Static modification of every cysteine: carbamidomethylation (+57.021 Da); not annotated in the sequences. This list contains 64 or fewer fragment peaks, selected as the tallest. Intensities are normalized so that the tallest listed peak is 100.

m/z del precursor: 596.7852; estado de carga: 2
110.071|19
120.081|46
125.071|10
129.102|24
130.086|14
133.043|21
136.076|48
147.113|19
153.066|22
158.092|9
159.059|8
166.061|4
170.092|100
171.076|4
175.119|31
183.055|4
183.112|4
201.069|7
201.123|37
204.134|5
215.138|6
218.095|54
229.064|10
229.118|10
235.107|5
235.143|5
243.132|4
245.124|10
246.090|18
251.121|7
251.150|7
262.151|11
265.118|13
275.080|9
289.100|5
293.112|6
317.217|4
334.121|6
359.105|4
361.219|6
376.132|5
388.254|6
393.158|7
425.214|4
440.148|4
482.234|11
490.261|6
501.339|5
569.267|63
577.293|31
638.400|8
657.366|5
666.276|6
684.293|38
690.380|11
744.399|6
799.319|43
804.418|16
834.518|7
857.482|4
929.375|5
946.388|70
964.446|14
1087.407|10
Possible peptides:
  DLCNISEVSR | toss-up
  DICNISEVSR | toss-up
These differ only by I and L, which have the same mass.
Annotated peaks, assuming the first:
110.071|19 ?
120.081|46 ?
125.071|10 ?
129.102|24 ?
130.086|14 ?
133.043|21 imm(C(cam))
136.076|48 ?
147.113|19 ?
153.066|22 ?
158.092|9 y1-NH3
159.059|8 ?
166.061|4 ?
170.092|100 ?
171.076|4 ?
175.119|31 y1
183.055|4 ?
183.112|4 ?
201.069|7 ?
201.123|37 a2
204.134|5 ?
215.138|6 ?
218.095|54 ?
229.064|10 ?
229.118|10 b2
235.107|5 ?
235.143|5 ?
243.132|4 ?
245.124|10 y2-NH3
246.090|18 ?
251.121|7 ?
251.150|7 ?
262.151|11 y2
265.118|13 ?
275.080|9 ?
289.100|5 ?
293.112|6 ?
317.217|4 ?
334.121|6 ?
359.105|4 ?
361.219|6 y3
376.132|5 ?
388.254|6 ?
393.158|7 ?
425.214|4 ?
440.148|4 ?
482.234|11 ?
490.261|6 y4
501.339|5 ?
569.267|63 ?
577.293|31 y5
638.400|8 ?
657.366|5 ?
666.276|6 ?
684.293|38 ?
690.380|11 y6
744.399|6 ?
799.319|43 ?
804.418|16 y7
834.518|7 ?
857.482|4 ?
929.375|5 ?
946.388|70 ?
964.446|14 y8
1087.407|10 ?

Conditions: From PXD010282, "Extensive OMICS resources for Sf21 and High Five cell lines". The study's record names Spodoptera frugiperda and Trichoplusia ni. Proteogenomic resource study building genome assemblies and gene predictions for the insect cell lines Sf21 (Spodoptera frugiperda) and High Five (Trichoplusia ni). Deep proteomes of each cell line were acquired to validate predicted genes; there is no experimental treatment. Conditions of this sample: strain: Sf21; material: cells; extract: tryptic peptides, high pH reversed-phase prefractionated; method: MaxQuant Andromeda peak list, HCD FTMS. The proteins underwent trypsin digestion. Multiply charged fragments may be listed at their singly charged m/z, since the data were charge-deconvoluted.